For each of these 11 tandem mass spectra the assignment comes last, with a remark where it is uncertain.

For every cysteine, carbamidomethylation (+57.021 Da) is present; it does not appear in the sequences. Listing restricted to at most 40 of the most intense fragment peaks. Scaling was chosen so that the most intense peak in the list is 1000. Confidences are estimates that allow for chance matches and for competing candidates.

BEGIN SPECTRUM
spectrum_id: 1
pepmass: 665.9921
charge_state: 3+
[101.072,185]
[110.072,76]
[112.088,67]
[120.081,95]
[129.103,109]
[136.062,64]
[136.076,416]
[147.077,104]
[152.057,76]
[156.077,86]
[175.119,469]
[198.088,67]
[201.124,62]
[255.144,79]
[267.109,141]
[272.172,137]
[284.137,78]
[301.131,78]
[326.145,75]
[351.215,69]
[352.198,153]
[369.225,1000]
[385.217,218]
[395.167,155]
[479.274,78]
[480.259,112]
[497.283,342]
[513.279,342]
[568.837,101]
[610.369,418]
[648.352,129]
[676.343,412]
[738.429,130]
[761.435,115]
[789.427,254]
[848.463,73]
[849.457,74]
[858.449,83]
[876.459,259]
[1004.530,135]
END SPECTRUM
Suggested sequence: RIDQYLSSS[Phospho]QQIQPPR (45%); RIDQYLSS[Phospho]SQQIQPPR (45%); RIDQYLS[Phospho]SSQQIQPPR (5%)
Explained peaks under the best match: 101.072 (imm Q), 112.088 (imm R-NH3), 136.076 (imm Y), 175.119 (y1), 201.124 (int LS), 255.144 (y2-NH3), 272.172 (y2), 351.215 (y3-H2O), 352.198 (y3-NH3), 369.225 (y3), 385.217 (b3), 479.274 (y4-H2O), 480.259 (y4-NH3), 497.283 (y4), 513.279 (b4), 610.369 (y5), 648.352 (a5), 676.343 (b5), 738.429 (y6), 761.435 (a6), 789.427 (b6), 848.463 (a7), 849.457 (y7-NH3), 858.449 (b7-H2O), 876.459 (b7)

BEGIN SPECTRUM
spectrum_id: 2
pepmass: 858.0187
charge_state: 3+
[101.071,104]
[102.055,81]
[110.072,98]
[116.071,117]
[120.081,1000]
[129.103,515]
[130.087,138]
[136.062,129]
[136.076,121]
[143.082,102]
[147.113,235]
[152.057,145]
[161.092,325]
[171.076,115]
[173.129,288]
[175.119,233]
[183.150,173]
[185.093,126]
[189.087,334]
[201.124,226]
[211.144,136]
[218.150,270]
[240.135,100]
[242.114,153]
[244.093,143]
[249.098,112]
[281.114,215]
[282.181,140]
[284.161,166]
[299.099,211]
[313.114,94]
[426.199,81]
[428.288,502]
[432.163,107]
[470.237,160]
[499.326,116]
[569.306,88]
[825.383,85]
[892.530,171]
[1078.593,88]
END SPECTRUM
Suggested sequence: no reliable match

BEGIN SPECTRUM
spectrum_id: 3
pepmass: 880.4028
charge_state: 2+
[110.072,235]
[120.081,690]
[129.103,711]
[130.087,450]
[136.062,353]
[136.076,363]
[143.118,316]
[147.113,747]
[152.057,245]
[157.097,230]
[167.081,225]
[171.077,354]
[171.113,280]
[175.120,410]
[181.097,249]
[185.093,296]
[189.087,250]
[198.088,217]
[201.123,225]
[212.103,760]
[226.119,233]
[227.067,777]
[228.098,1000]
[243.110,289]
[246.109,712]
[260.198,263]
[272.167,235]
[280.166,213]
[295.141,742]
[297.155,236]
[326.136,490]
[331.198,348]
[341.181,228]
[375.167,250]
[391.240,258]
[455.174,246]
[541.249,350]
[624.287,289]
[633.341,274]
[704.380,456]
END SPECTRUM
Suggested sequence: unassigned

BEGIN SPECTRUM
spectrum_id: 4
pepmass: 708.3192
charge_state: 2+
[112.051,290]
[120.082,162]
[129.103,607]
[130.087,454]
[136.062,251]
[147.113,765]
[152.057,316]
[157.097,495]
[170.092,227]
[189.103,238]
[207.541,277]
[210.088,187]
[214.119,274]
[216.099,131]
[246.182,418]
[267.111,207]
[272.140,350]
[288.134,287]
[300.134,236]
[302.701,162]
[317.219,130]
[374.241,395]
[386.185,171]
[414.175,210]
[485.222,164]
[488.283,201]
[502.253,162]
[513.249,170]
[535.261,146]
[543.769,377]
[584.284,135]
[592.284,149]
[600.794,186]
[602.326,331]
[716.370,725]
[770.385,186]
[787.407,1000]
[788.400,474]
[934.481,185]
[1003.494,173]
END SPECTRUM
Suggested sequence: VGGTS[Phospho]FANNNGAVK (95%)
Molecular formula: C56H91N18O23P; Calculated monoisotopic mass: 1414.6242 Da; Residues whose order the peaks leave open: V1-G2, T4-S5
Explained peaks: 120.082 (imm F), 129.103 (a2), 130.087 (y1-NH3), 147.113 (y1), 157.097 (b2), 214.119 (b3), 216.099 (int GGT), 246.182 (y2), 300.134 (int ANN), 317.219 (y3), 374.241 (y4), 414.175 (int ANNN), 488.283 (y5), 502.253 (y10-H3PO4++), 602.326 (y6), 716.370 (y7), 770.385 (y8-NH3), 787.407 (y8), 788.400 (y8 isotope), 934.481 (y9), 1003.494 (y10-H3PO4)

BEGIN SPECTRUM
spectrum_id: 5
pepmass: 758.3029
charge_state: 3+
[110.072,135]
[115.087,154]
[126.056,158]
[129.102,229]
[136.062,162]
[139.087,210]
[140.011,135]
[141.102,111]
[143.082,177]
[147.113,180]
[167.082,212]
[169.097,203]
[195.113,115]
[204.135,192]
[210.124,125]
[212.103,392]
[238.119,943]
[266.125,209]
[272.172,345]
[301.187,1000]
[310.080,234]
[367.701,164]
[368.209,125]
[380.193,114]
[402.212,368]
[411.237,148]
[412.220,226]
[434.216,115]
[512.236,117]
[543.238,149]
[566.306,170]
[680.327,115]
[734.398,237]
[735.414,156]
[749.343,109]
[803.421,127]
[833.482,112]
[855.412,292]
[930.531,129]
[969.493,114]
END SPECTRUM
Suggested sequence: AAS[Phospho]PALSDVDT[Phospho]PSS[Phospho]PAHQPGK (75%); AAS[Phospho]PALS[Phospho]DVDTPSS[Phospho]PAHQPGK (10%)
Explained peaks under the best match: 110.072 (imm H), 115.087 (a2), 129.102 (y1-H2O), 141.102 (int PA-CO), 143.082 (b2), 147.113 (y1), 169.097 (int PA), 204.135 (y2), 212.103 (b3-H3PO4), 266.125 (int HQ), 301.187 (y3), 310.080 (b3), 367.701 (y7++), 368.209 (y7++ isotope), 380.193 (b5-H3PO4), 402.212 (y8-H3PO4++), 411.237 (y4-H2O), 412.220 (y4-NH3), 434.216 (int PAHQ), 543.238 (y10++), 566.306 (y5), 734.398 (y7), 735.414 (y7 isotope), 803.421 (y8-H3PO4)

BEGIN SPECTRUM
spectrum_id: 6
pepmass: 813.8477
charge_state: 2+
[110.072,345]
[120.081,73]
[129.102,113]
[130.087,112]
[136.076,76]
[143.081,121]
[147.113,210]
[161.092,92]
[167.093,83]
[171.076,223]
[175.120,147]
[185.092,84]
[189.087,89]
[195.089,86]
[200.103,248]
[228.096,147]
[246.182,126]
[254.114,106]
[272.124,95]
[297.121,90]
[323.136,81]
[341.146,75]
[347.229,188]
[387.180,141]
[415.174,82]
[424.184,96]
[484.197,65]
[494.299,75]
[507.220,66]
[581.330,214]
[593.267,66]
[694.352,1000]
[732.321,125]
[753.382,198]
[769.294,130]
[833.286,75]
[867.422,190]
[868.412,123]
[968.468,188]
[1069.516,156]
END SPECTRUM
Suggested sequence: TST[Phospho]STTTNGDSFTVK (40%); TSTS[Phospho]TTTNGDSFTVK (25%); TS[Phospho]TSTTTNGDSFTVK (20%); TSTST[Phospho]TTNGDSFTVK (10%)
Explained peaks under the best match: 120.081 (imm F), 129.102 (y1-H2O), 130.087 (y1-NH3), 147.113 (y1), 161.092 (a2), 171.076 (b2-H2O), 189.087 (b2), 246.182 (y2), 272.124 (b3-H3PO4), 347.229 (y3), 494.299 (y4), 581.330 (y5), 753.382 (y7), 867.422 (y8), 868.412 (y8 isotope), 968.468 (y9), 1069.516 (y10)

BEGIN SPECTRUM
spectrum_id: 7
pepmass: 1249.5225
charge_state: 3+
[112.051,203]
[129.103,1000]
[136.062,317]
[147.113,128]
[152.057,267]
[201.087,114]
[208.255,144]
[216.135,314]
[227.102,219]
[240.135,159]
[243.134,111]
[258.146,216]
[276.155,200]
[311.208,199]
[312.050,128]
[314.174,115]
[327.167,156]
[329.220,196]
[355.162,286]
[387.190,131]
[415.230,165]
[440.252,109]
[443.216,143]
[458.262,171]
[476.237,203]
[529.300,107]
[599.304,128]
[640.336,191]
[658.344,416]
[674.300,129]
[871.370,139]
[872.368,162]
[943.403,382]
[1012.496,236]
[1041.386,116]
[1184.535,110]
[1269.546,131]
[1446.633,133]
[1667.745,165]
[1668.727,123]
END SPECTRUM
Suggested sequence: unidentified

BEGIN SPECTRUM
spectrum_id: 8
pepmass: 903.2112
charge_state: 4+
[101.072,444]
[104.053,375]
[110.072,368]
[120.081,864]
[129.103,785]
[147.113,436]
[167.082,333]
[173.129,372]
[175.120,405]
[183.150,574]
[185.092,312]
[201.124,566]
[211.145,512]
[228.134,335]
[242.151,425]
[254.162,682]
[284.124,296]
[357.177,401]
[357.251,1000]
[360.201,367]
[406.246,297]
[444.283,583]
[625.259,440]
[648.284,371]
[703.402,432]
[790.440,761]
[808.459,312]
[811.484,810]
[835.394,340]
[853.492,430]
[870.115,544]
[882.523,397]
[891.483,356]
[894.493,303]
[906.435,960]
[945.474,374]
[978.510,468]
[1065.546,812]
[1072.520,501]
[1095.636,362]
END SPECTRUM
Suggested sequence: no peptide assigned

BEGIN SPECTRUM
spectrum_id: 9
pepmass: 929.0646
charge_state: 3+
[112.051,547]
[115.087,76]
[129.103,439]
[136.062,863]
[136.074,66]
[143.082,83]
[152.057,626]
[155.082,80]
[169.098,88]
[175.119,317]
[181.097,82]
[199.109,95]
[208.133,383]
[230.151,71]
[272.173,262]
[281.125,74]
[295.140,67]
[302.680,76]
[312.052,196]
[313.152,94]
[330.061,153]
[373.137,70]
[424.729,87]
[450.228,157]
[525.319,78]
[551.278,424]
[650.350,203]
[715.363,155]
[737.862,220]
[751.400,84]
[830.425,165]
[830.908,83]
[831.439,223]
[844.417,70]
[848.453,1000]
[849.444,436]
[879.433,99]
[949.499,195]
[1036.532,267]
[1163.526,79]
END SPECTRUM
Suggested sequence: unidentified

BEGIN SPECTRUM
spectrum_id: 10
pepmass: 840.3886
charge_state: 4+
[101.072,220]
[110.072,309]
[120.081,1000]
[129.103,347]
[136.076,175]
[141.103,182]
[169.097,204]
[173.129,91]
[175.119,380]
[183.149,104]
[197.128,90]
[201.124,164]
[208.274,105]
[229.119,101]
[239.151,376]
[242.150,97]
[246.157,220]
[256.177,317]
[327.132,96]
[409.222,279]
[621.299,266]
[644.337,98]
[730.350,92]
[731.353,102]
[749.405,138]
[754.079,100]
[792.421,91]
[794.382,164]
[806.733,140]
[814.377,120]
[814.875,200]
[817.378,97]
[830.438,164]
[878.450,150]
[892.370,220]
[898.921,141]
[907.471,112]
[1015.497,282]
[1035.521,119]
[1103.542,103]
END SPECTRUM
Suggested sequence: unidentified

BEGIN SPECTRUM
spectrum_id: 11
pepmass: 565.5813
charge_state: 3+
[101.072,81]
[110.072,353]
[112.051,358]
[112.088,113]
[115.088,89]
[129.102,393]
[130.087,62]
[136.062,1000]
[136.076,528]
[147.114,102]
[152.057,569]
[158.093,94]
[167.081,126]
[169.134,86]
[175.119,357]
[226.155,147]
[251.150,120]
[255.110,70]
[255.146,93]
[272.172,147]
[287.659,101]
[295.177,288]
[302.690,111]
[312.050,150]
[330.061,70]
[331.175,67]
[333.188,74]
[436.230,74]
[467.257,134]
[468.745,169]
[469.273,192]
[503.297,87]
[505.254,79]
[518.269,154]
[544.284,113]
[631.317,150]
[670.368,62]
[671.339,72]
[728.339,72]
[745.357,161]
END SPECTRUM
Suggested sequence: HLANS[Phospho]PSYNSGSQPR (80%); HLANSPS[Phospho]YNSGSQPR (15%)
Explained peaks under the best match: 101.072 (imm Q), 110.072 (imm H), 112.088 (imm R-NH3), 136.076 (imm Y), 158.093 (y1-NH3), 175.119 (y1), 251.150 (b2), 255.146 (y2-NH3), 272.172 (y2), 436.230 (b4), 505.254 (b5-H3PO4), 544.284 (y5), 631.317 (y6), 728.339 (y7-NH3), 745.357 (y7)

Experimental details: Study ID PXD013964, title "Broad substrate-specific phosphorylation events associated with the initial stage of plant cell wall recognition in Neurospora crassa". The sample under study is from Neurospora crassa. The instrument in this experiment was Q Exactive.